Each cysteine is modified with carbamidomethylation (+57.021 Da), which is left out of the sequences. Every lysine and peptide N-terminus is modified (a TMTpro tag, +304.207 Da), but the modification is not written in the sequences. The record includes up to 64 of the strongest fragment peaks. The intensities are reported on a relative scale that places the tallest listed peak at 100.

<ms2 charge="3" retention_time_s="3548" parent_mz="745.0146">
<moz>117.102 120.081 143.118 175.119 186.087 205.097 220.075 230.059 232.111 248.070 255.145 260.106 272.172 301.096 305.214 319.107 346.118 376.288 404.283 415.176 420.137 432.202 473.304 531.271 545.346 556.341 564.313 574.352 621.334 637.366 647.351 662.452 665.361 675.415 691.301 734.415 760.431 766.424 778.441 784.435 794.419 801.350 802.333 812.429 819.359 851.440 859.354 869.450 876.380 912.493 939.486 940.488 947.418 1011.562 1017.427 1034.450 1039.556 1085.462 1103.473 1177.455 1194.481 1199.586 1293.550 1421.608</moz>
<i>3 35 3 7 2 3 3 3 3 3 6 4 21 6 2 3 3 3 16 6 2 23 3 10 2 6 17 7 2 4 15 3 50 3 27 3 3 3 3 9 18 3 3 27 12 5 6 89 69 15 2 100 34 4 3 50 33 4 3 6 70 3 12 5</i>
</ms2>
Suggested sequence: VCTFGAVCSAGQCVCPR
Confidence in the match: very high
Other possibilities: none found
Modifications: only the fixed ones | Formula: C85[13C]7H150N26[15N]2O28S4 | Monoisotopic mass: 2232.0233 Da | Error: -0.6 ppm | Explained intensity: 94% | Bonds covered: 16 of 16 | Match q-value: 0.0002 | From protein: Agrin (Agrn, P25304) | Location: 501-517 | Taxon: Rattus norvegicus | Observed mass: 2232.022 Da
Ion assignments: b6 at 940.488; b5 at 869.450; y10 at 1194.481; y7 at 876.380; y9 at 1034.450; b3 at 665.361; immonium F at 120.081; y8 at 947.418; b7 at 1039.556; b4 at 812.429; y5 at 691.301; y3 at 432.202; y2 at 272.172; b4-18 at 794.419; b2 at 564.313; b1 at 404.283; b3-18 at 647.351; a6 at 912.493; y6 at 819.359; y11 at 1293.550; y4 at 531.271; a4 at 784.435; y1 at 175.119; y7-17 at 859.354; internal CSA-18 at 301.096; y3-17 at 415.176; y2-17 at 255.145; y10-17 at 1177.455; b5-18 at 851.440; y13 at 1421.608; internal VC at 260.106; a7 at 1011.562; a3 at 637.366; internal CS at 248.070; b8 at 1199.586; y9-17 at 1017.427; y6-17 at 802.333; internal CSA at 319.107; a1 at 376.288; internal GQC at 346.118; internal VC-28 at 232.111; internal CS-28 at 220.075; internal FG at 205.097; internal CS-18 at 230.059; internal GQ at 186.087; cleaved tag at 305.214; internal CVC at 420.137

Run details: Taxon: Rattus norvegicus. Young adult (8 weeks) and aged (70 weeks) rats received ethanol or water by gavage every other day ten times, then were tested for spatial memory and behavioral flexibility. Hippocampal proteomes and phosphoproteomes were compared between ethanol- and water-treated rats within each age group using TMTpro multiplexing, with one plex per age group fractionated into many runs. Conditions of this sample: material: hippocampus; time: aged (70 weeks old at start); tmt mix: ethanol gavage and water gavage rats; fraction: 9. Proteins were subjected to digestion with trypsin. Run on Q Exactive HF.